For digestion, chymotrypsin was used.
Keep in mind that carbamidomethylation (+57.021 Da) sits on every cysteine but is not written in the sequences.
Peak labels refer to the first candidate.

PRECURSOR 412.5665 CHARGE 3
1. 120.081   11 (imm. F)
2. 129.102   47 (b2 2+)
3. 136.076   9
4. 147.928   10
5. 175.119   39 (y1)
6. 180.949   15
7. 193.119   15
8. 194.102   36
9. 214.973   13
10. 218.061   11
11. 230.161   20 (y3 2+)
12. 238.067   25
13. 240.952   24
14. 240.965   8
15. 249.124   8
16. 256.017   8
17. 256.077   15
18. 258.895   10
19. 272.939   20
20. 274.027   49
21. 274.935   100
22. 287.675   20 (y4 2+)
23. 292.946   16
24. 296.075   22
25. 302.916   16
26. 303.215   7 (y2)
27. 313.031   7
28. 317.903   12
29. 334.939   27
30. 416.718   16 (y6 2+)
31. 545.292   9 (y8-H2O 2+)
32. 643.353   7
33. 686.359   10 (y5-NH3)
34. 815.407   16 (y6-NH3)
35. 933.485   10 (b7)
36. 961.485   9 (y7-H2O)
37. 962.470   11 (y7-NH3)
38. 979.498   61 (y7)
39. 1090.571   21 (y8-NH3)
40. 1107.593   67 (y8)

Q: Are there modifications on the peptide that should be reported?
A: No, there is none to report.

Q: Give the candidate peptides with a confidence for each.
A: KKFEEDRKR (confidence 0.99)

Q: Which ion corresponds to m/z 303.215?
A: The peak at m/z 303.215 is y2: the last 2 residues (KR), charge 1+.

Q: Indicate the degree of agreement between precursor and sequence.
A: The m/z should be 412.5667 in theory, so the error is -0.4 ppm.